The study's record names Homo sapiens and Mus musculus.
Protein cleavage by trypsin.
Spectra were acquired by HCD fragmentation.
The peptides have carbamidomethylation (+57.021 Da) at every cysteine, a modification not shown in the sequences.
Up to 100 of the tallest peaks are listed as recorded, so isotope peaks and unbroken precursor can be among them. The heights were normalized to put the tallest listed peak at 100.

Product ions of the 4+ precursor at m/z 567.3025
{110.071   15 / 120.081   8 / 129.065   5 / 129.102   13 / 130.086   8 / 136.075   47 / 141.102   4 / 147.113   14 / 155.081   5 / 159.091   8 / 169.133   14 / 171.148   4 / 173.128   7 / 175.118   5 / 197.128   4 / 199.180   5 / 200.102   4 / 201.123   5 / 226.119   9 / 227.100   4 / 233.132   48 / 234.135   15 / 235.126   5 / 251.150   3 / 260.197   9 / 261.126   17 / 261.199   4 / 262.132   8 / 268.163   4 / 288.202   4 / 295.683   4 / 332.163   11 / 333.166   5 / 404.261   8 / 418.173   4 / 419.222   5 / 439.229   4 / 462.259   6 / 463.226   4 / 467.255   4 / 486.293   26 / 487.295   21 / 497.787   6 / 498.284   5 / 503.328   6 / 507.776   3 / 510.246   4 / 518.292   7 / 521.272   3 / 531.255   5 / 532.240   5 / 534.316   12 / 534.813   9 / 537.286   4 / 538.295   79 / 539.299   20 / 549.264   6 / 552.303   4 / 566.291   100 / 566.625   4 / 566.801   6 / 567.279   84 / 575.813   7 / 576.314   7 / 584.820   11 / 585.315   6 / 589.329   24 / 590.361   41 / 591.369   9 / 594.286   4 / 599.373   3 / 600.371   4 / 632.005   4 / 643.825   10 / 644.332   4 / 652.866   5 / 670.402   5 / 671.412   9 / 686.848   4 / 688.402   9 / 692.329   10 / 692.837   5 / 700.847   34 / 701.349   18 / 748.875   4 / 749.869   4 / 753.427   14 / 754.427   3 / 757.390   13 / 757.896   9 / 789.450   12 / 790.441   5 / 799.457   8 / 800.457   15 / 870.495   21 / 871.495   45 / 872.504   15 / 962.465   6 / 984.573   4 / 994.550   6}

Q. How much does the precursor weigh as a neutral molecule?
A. Applying (m/z − 1.00728) × 4 yields 2265.181 Da.

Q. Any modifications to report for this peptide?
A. No modification to report.

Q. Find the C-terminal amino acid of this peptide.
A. Lysine, K.

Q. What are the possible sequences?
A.
1. WSVHIAMHPQVNIYSVTRK: very high, 99%

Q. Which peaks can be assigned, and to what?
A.
| m/z | ion |
|---|---|
| 136.075 | imm(Y) |
| 590.361 | y5 |
| 700.847 | b12^2+ |
| 701.349 | b12^2+ 13C |
| 110.071 | imm(H) |
| 147.113 | y1 |
| 753.427 | y6 |
| 129.102 | y1-H2O |
| 757.390 | b13^2+ |
| 692.329 | b12-NH3^2+ |
| 643.825 | b11^2+ |
| 757.896 | b13^2+ 13C |
| 591.369 | y5 13C |
| 159.091 | imm(W) |
| 404.261 | y3 |
| 130.086 | y1-NH3 |
| 503.328 | y4 |
| 962.465 | b8 |
| 652.866 | y11^2+ |
| 692.837 | b12-NH3^2+ 13C |
| 439.229 | internal-PQVN |
| 594.286 | b10^2+ |
| 748.875 | b13-NH3^2+ |
| 510.246 | b4 |
| 632.005 | y16^3+ |
| 644.332 | b11^2+ 13C |
| 295.683 | y5^2+ |
| 754.427 | y6 13C |
Looks chimeric with: M[+15.9949]IAEAIPELK, 2+, precursor 565.81. Ions: y2 260.197, b2 261.126, b3 332.163, y4 486.293, b5 532.240, y5 599.373, y7 799.457, y8 870.495